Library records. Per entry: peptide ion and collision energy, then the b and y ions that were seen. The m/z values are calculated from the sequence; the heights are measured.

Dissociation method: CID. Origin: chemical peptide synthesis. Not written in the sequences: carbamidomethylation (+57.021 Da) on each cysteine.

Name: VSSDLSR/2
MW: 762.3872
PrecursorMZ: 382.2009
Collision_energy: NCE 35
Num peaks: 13
175.119 14 y1
187.108 38 b2
262.151 8 y2
274.140 5 b3
289.151 15 y5++
332.667 4 y6++
375.235 37 y3
389.167 3 b4
490.262 6 y4
502.251 6 b5
577.294 100 y5
589.283 3 b6
664.326 29 y6

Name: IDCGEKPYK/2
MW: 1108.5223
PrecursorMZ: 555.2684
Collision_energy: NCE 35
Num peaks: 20
229.118 3 b2
268.166 1 y4++
310.176 1 y2
361.198 1 y6++
389.149 6 b3
400.684 1 b7++
407.229 13 y3
441.213 100 y7++
446.170 1 b4
482.216 1 b8++
498.726 34 y8++
535.324 11 y4
575.213 7 b5
664.366 1 y5
703.308 4 b6
721.388 14 y6
800.361 1 b7
881.419 13 y7
963.424 7 b8
996.445 6 y8

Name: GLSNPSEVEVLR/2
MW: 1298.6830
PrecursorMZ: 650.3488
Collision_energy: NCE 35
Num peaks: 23
258.145 4 b3
288.203 9 y2
372.188 10 b4
387.271 7 y3
416.232 1 y7++
464.759 35 y8++
469.241 3 b5
516.314 17 y4
521.780 13 y9++
556.273 13 b6
565.296 23 y10++
615.382 21 y5
621.838 14 y11++
685.315 6 b7
744.425 8 y6
784.384 6 b8
831.457 10 y7
913.426 6 b9
928.510 100 y8
1012.495 6 b10
1042.553 8 y9
1125.579 5 b11
1129.585 6 y10

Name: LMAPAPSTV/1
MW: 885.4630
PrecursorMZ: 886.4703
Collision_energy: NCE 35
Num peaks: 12
306.166 1 y3
316.169 1 b3
403.219 49 y4
413.222 1 b4
474.256 3 y5
484.259 23 b5
571.309 100 y6
581.312 2 b6
642.346 53 y7
668.344 7 b7
769.391 36 b8
773.386 1 y8

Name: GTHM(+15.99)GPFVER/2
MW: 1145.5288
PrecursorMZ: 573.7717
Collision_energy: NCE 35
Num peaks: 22
175.119 7 y1
296.135 11 b3
299.126 1 b6++
304.162 5 y2
324.179 1 y5++
352.690 1 y6++
403.230 3 y3
422.195 1 b8++
426.208 3 y7++
443.171 15 b4
494.737 100 y8++
500.192 5 b5
545.261 9 y9++
550.298 3 y4
597.245 1 b6
647.351 10 y5
704.373 45 y6
744.313 1 b7
843.382 4 b8
851.408 28 y7
972.424 7 b9
988.467 1 y8

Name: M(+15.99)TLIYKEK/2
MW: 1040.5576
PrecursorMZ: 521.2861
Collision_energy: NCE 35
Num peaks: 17
147.113 1 y1
249.090 61 b2
276.155 11 y2
284.160 1 y4++
340.703 1 y5++
362.174 41 b3
397.245 9 y6++
404.250 19 y3
448.233 5 b7++
475.258 29 b4
567.314 86 y4
638.322 6 b5
680.398 100 y5
766.417 3 b6
793.482 95 y6
894.529 12 y7
895.459 33 b7

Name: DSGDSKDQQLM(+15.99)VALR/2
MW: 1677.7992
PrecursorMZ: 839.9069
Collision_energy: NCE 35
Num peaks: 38
260.088 1 b3
288.203 4 y2
353.138 1 b7++
359.240 14 y3
375.115 2 b4
417.167 1 b8++
423.747 1 y7++
458.309 11 y4
462.147 6 b5
481.197 1 b9++
487.776 1 y8++
545.290 1 y9++
590.242 6 b6
605.344 14 y5
609.337 8 y10++
611.256 1 b11++
652.853 73 y11++
660.790 1 b12++
696.309 1 b13++
705.269 20 b7
710.367 4 y12++
718.428 17 y6
738.877 12 y13++
782.393 100 y14++
833.327 2 b8
846.487 6 y7
961.386 5 b9
974.545 25 y8
1074.470 6 b10
1089.572 40 y9
1217.667 3 y10
1221.505 4 b11
1304.699 2 y11
1320.574 5 b12
1391.611 3 b13
1419.726 1 y12
1476.748 1 y13
1504.695 5 b14

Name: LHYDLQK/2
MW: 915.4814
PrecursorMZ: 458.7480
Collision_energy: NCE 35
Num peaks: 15
147.113 2 y1
251.150 56 b2
252.145 6 y4++
265.124 1 b4++
275.171 1 y2
385.695 1 b6++
388.255 13 y3
402.206 68 y6++
414.214 6 b3
503.282 6 y4
529.241 11 b4
642.325 3 b5
666.346 100 y5
770.383 10 b6
803.405 2 y6

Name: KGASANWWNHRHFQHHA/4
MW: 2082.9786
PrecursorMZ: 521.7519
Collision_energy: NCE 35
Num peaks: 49
186.124 1 b2
208.119 1 b5++
227.114 16 y2
257.161 1 b3
265.140 1 b6++
311.491 2 y7+++
320.154 4 y5++
344.193 3 b4
357.178 4 y8+++
358.180 2 b7++
364.173 3 y3
388.683 5 y6++
395.192 4 y9+++
415.230 3 b5
457.219 12 y10+++
466.734 8 y7++
492.231 15 y4
508.241 3 b9++
529.273 4 b6
531.592 2 b13+++
535.263 16 y8++
557.259 7 y12+++
574.278 6 b14+++
576.770 8 b10++
580.938 7 y13+++
592.284 35 y9++
619.965 20 b15+++
633.628 31 y15+++
639.300 7 y5
652.635 100 y16+++
654.821 10 b11++
665.651 31 b16+++
685.324 43 y10++
715.352 15 b7
723.350 5 b12++
776.359 3 y6
778.364 15 y11++
796.885 4 b13++
835.385 5 y12++
860.914 8 b14++
870.904 3 y13++
901.432 1 b8
914.420 8 y14++
929.443 3 b15++
932.460 1 y7
978.449 1 y16++
1015.474 1 b9
1069.519 1 y8
1152.533 1 b10

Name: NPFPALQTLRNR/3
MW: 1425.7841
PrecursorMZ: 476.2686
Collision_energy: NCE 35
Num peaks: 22
175.119 1 y1
212.103 6 b2
223.135 1 y3++
279.677 1 y4++
289.162 1 y2
330.201 1 y5++
359.171 16 b3
394.230 2 y6++
450.772 34 y7++
456.224 2 b4
486.291 9 y8++
527.261 1 b5
534.817 100 y9++
558.347 1 y4
608.352 35 y10++
626.844 1 b11++
640.345 2 b6
656.878 7 y11++
659.395 1 y5
787.453 1 y6
869.452 1 b8
900.537 1 y7

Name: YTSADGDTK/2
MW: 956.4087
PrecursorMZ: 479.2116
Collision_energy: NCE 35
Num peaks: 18
147.113 2 y1
248.160 15 y2
265.118 37 b2
268.122 1 y5++
303.640 1 y6++
347.156 2 y7++
352.150 1 b3
363.187 1 y3
397.680 1 y8++
420.209 7 y4
423.187 2 b4
535.236 7 y5
538.214 2 b5
606.273 6 y6
693.305 100 y7
710.263 14 b7
794.353 6 y8
811.310 2 b8

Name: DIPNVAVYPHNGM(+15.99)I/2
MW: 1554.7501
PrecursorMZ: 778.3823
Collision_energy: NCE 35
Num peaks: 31
229.118 1 b2
279.137 1 y2
326.171 1 b3
336.159 1 y3
424.192 1 y7++
440.214 1 b4
450.202 1 y4
509.245 1 y9++
539.282 7 b5
558.779 1 y10++
587.261 2 y5
610.320 5 b6
615.800 1 y11++
639.317 1 b12++
664.327 100 y12++
684.313 18 y6
709.388 15 b7
712.835 8 b13++
720.869 10 y13++
847.377 32 y7
872.451 9 b8
946.445 9 y8
969.504 1 b9
1017.482 18 y9
1106.563 1 b10
1116.551 2 y10
1220.606 1 b11
1230.594 1 y11
1277.627 1 b12
1327.646 2 y12
1424.663 1 b13

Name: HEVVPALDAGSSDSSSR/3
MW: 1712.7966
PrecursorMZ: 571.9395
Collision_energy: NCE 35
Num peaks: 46
175.095 2 y3++
175.119 2 y1
233.126 2 b4++
262.151 9 y2
267.109 3 b2
276.125 1 y5++
281.653 2 b5++
317.171 3 b6++
319.641 1 y6++
349.183 13 y3
363.157 2 y7++
366.177 2 b3
373.713 37 b7++
391.667 1 y8++
427.186 15 y9++
431.227 45 b8++
436.215 20 y4
465.246 48 b4
466.745 100 b9++
484.699 15 y10++
495.256 62 b10++
538.772 48 b11++
541.241 6 y11++
551.242 43 y5
562.298 5 b5
582.288 5 b12++
625.286 5 y13++
633.336 49 b6
638.274 52 y6
639.802 17 b13++
674.821 3 y14++
683.318 34 b14++
724.355 1 y15++
725.306 41 y7
726.834 21 b15++
746.420 34 b7
770.350 6 b16++
782.328 70 y8
788.876 2 y16++
853.365 7 y9
861.446 41 b8
932.484 10 b9
968.392 6 y10
989.505 2 b10
1076.537 1 b11
1152.513 1 y12